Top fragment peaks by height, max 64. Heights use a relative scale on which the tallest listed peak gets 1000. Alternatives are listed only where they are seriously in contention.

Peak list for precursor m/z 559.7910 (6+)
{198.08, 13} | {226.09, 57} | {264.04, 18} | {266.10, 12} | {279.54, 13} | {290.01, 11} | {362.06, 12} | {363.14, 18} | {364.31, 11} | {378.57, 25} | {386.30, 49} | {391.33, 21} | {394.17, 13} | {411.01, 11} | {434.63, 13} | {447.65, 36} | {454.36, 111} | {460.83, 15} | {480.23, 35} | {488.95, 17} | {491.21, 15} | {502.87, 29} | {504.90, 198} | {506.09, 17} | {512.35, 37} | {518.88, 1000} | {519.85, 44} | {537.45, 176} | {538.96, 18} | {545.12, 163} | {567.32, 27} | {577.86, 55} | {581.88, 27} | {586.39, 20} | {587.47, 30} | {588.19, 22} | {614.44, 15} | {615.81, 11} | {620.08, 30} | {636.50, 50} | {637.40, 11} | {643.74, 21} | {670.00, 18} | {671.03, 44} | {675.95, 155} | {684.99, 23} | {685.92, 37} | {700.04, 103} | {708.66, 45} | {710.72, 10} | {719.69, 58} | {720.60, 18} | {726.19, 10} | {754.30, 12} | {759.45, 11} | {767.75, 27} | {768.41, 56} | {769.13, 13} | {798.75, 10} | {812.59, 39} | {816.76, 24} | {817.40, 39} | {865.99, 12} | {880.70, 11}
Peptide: [TMT6plex]-AATAARPPAPPPAPQPPS[Phospho]PTPS[Phospho]PPRPTLAR (prob. 65%) or [TMT6plex]-AATAARPPAPPPAPQPPSPT[Phospho]PS[Phospho]PPRPTLAR (prob. 15%) or [TMT6plex]-AATAARPPAPPPAPQPPS[Phospho]PTPSPPRPT[Phospho]LAR (prob. 5%)
Peak labels, assuming the first:
mz,ion
386.30,b6++
454.36,y8++
518.88,b9++
537.45,y10-H3PO4++
545.12,y15-H3PO4+++
567.32,b10++
586.39,y10++
636.50,y12-H3PO4++
700.04,b13++
768.41,y14-H3PO4++
812.59,b15++

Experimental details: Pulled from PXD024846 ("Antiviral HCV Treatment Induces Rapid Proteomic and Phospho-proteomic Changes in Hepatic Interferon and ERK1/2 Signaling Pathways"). Biological source: Homo sapiens. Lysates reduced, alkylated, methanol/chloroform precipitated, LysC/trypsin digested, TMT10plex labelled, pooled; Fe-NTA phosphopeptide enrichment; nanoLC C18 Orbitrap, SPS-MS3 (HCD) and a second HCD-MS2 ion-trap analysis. The sample: material: liver biopsy; clinical group: chronic hepatitis C virus infection; treatment: before and after direct-acting antiviral therapy mixed in TMT plex. Instrument of acquisition: Orbitrap Fusion. MS2 resolution: low (0.5 m/z tolerance).